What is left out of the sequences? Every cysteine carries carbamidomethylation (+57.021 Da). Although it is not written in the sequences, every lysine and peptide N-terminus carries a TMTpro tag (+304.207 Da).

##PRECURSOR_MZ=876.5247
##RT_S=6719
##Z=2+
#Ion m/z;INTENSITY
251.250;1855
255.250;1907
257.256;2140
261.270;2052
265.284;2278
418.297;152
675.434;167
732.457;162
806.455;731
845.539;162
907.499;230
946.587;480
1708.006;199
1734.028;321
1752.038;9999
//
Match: ISGLGLTPEEK - very likely, 90%
Mods: only the fixed ones
Calculated monoisotopic mass: 1751.0326 Da
Mass error: +1.3 ppm
Share of listed intensity explained: 53%
Backbone bonds with an ion: 5 of 10
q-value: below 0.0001
Neutral mass: 1751.035 Da
Residues whose order the peaks leave open: S2-L4, P8-K11
Interpreted peaks:
- b1+, 418.297
- b4+, 675.434
- b5+, 732.457
- y4+, 806.455
- b6+, 845.539
- y5+, 907.499
- b7+, 946.587
- parent+, 1752.038

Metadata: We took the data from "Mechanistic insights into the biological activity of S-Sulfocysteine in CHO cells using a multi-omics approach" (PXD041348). Origin (species): Cricetulus griseus. Sample details: run type: fraction series; strain: CHO-K1 GS; material: cells; extract: tryptic peptides, high pH reversed-phase fraction; fraction: fraction 3. The protein sample was treated with trypsin for digestion. The measurements were made on timsTOF Pro.